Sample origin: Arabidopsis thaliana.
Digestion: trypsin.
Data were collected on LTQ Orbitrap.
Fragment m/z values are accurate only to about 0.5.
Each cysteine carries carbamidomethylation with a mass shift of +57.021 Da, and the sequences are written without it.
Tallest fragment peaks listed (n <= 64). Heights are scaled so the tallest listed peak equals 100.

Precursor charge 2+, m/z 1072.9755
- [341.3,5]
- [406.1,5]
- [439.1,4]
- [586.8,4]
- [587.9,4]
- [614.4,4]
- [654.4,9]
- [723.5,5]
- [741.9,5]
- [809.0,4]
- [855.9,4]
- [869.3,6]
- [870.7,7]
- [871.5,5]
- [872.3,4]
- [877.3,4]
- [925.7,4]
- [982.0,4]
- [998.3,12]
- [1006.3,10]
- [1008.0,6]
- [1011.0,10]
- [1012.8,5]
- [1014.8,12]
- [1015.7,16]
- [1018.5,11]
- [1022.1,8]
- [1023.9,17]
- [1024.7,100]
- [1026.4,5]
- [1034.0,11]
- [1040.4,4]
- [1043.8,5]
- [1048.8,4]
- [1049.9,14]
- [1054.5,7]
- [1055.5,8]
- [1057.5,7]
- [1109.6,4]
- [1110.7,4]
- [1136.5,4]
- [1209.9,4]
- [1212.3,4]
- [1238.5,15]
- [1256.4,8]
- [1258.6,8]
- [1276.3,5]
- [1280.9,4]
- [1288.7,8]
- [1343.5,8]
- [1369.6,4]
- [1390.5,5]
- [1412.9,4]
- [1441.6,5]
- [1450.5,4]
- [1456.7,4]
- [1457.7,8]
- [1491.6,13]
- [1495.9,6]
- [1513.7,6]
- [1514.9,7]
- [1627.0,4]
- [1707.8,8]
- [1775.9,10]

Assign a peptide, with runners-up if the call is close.
EEFLIGSIEEESQSQS[Phospho]PR
Confidence: 95%

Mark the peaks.
y3-98	341.3
b3	406.1
y3	439.1
y5	654.4
y7	869.3
y8	998.3
b9	1018.5
precursor-98^2+	1023.9
y10-18	1238.5
y10	1256.4
b11-18	1258.6
y11	1369.6
b13	1491.6
y13	1513.7
y13 13C	1514.9

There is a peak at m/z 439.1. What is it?
mz=439.1; ion=y3; description=the last 3 residues (SPR), charge 1+

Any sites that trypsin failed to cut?
Zero.